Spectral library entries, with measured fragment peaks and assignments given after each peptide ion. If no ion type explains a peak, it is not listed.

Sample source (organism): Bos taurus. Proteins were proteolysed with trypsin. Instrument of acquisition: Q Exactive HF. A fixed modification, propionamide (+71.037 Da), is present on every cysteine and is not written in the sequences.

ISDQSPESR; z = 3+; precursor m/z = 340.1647
add_peak(84.0446, 22) (immonium E-H2O)
add_peak(86.0967, 100) (immonium L/I)
add_peak(101.0710, 10) (immonium Q)
add_peak(102.0550, 11) (immonium E)
add_peak(112.0870, 11) (immonium R-NH3)
add_peak(173.1279, 9) (a2+)
add_peak(175.1184, 31) (y1+)
add_peak(201.1222, 9) (b2+)
add_peak(244.6267, 26) (y4++)
add_peak(262.1502, 20) (y2+)
add_peak(391.1919, 10) (y3+)
add_peak(488.2454, 27) (y4+)
Est. probability: 0.98

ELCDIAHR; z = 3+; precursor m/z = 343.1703
add_peak(84.0445, 11) (immonium E-H2O)
add_peak(86.0966, 100) (immonium L/I)
add_peak(102.0550, 9) (a1+)
add_peak(110.0714, 9) (immonium H)
add_peak(175.1185, 20) (y1+)
add_peak(192.1104, 3) (y3++)
add_peak(215.1390, 5) (a2+)
add_peak(248.6540, 3) (y4++)
add_peak(306.1617, 3) (y5++)
add_peak(312.1770, 9) (y2+)
add_peak(383.2144, 18) (y3+)
add_peak(384.6754, 9) (y6-NH3++)
add_peak(393.1824, 16) (y6++)
add_peak(496.2989, 7) (y4+)
add_peak(611.3201, 4) (y5+)
Est. probability: 0.99